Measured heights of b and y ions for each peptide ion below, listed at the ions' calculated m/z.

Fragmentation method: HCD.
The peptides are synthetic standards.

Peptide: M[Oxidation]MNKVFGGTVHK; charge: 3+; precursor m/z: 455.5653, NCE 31
147.11 32 y1
242.65 2 y4 2+
261.11 1 b4 2+
271.16 6 y5 2+
279.08 13 b2
284.17 44 y2
299.67 11 y6 2+
373.20 16 y7 2+
383.24 10 y3
393.13 12 b3
422.74 4 y8 2+
441.20 1 b8 2+
484.29 8 y4
486.78 4 y9 2+
521.22 21 b4
541.31 20 y5
543.81 8 y10 2+
598.33 100 y6
609.33 6 y11 2+
620.29 33 b5
745.40 58 y7
767.36 1 b6
844.47 18 y8

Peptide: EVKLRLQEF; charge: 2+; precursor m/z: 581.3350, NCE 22
166.09 13 y1
229.12 13 b2
295.13 14 y2
357.21 5 b3
423.19 4 y3
434.27 19 b7 2+
467.28 93 y7 2+
470.30 8 b4
498.80 86 b8 2+
516.81 100 y8 2+
536.27 6 y4
626.40 8 b5
692.37 26 y5
739.48 8 b6
805.46 47 y6
867.54 18 b7
933.55 41 y7
996.58 3 b8

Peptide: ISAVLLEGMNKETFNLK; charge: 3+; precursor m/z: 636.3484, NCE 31
147.11 22 y1
201.12 37 b2
260.20 19 y2
261.16 4 y4 2+
272.16 18 b3
371.23 31 b4
374.24 14 y3
484.31 10 b5
591.30 30 y10 2+
622.36 16 y5
655.82 32 y11 2+
712.37 74 y12 2+
751.40 18 y6
768.91 100 y13 2+
818.44 33 y14 2+
853.96 78 y15 2+
879.49 8 y7
897.48 89 y16 2+
993.54 23 y8
1124.58 14 y9
1181.60 36 y10
1310.64 35 y11
1423.72 17 y12

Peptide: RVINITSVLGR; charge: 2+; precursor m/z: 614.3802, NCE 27
175.12 70 y1
232.14 9 y2
442.27 15 b8 2+
483.30 15 b4
596.39 23 b5
632.37 32 y6
697.44 20 b6
745.46 14 y7
784.47 29 b7
859.50 25 y8
883.54 93 b8
972.58 40 y9
996.62 61 b9
1053.64 78 b10
1071.65 100 y10

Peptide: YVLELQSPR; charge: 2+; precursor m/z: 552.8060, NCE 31
175.12 2 y1
244.13 1 y4 2+
263.14 30 b2
272.17 4 y2
300.68 1 y5 2+
359.20 10 y3
376.22 4 b3
421.74 2 y7 2+
487.26 16 y4
505.27 3 b4
600.35 32 y5
618.35 1 b5
729.39 35 y6
842.47 100 y7
941.54 7 y8

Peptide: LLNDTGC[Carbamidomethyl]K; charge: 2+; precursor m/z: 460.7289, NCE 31
147.11 12 y1
227.18 18 b2
307.14 12 y2
364.16 11 y3
465.21 22 y4
580.24 16 y5
694.28 100 y6
807.37 30 y7

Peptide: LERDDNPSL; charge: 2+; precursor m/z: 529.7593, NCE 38
132.10 5 y1
219.13 4 y2
243.13 1 b2
315.15 1 b5 2+
316.19 9 y3
372.17 3 b6 2+
399.24 2 b3
420.70 1 b7 2+
464.21 1 b8 2+
514.26 3 b4
629.29 32 b5
743.33 100 b6
816.38 1 y7
840.38 1 b7
927.42 3 b8
945.43 2 y8

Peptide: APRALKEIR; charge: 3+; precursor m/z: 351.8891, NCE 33
144.61 1 y2 2+
163.10 2 b3 2+
169.10 2 b2
175.12 53 y1
198.62 2 b4 2+
255.16 2 b5 2+
273.17 3 y4 2+
288.20 94 y2
325.20 29 b3
329.72 1 y5 2+
365.23 1 y6 2+
383.73 4 b7 2+
396.24 27 b4
417.25 75 y3
440.27 1 b8 2+
443.29 10 y7 2+
491.81 100 y8 2+
509.32 19 b5
545.34 27 y4
637.41 5 b6
658.42 4 y5
729.46 10 y6
766.46 1 b7

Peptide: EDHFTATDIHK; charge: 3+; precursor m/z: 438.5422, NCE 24
142.59 1 y2 2+
147.11 17 y1
199.13 28 y3 2+
245.08 4 b2
256.64 13 y4 2+
284.17 39 y2
307.17 58 y5 2+
315.63 5 b5 2+
342.69 11 y6 2+
351.15 3 b6 2+
382.14 15 b3
393.21 5 y7 2+
397.26 42 y3
401.67 3 b7 2+
459.19 1 b8 2+
466.75 7 y8 2+
512.28 91 y4
529.20 10 b4
535.27 17 y9 2+
584.26 10 b10 2+
592.79 9 y10 2+
613.33 100 y5
630.25 25 b5
684.37 23 y6
701.29 20 b6
785.42 5 y7
802.34 1 b7
917.36 6 b8
932.48 2 y8
1030.45 1 b9

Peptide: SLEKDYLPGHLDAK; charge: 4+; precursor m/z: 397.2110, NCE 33
147.11 38 y1
167.09 4 y3 2+
195.11 2 y5 3+
201.12 26 b2
218.15 100 y2
246.47 7 y7 3+
292.16 9 y5 2+
320.67 7 y6 2+
330.17 3 b3
333.18 18 y3
369.20 59 y7 2+
419.56 1 y11 3+
425.74 2 y8 2+
446.26 24 y4
456.90 2 b12 3+
458.26 4 b4
573.29 24 b5
583.32 17 y5
628.84 1 y11 2+
640.34 37 y6
736.35 22 b6
737.39 44 y7
850.48 3 y8
1128.57 1 y10

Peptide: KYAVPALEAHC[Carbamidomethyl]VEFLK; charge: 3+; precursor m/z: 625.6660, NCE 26
147.11 10 y1
260.20 4 y2
292.17 6 b2
363.20 2 b3
372.23 1 b7 2+
407.27 5 y3
436.75 1 b8 2+
462.27 11 b4
466.74 6 y7 2+
502.26 11 y8 2+
536.31 2 y4
540.80 4 b10 2+
566.78 2 y9 2+
620.81 3 b11 2+
623.32 4 y10 2+
630.36 4 b6
635.38 3 y5
658.84 1 y11 2+
670.34 1 b12 2+
707.36 100 y12 2+
734.87 10 b13 2+
743.45 4 b7
756.90 14 y13 2+
792.42 42 y14 2+
795.41 10 y6
808.40 12 b14 2+
864.94 7 b15 2+
872.49 6 b8
873.95 50 y15 2+
932.47 8 y7
943.52 3 b9
1003.50 9 y8
1132.55 5 y9
1245.63 1 y10
1316.67 1 y11
1413.72 5 y12

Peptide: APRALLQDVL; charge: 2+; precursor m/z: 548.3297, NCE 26
132.10 36 y1
231.17 15 y2
375.73 5 b7 2+
433.25 100 b8 2+
474.26 13 y4
482.78 22 b9 2+
509.32 12 b5
622.40 23 b6
750.46 23 b7
865.49 100 b8

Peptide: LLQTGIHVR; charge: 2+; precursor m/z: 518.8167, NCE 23
175.12 49 y1
227.18 49 b2
355.23 24 b3
405.73 70 y7 2+
411.25 26 y3
462.27 52 y8 2+
581.35 46 y5
682.40 68 y6
810.46 100 y7

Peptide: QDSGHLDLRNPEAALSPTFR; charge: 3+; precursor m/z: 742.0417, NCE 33
175.12 8 y1
244.09 4 b2
260.65 2 y4 2+
322.19 2 y2
331.12 1 b3
520.29 11 y4
525.21 3 b5
544.79 3 y10 2+
568.78 1 b10 2+
607.32 18 y5
638.29 1 b6
679.86 6 y12 2+
681.82 1 b12 2+
717.34 1 b13 2+
720.40 12 y6
736.40 100 y13 2+
752.86 1 b14 2+
791.44 15 y7
793.92 24 y14 2+
850.46 24 y15 2+
862.48 22 y8
918.99 7 y16 2+
947.50 9 y17 2+
991.02 17 y18 2+
991.52 19 y9
1048.53 4 y19 2+
1088.57 11 y10
1202.62 4 y11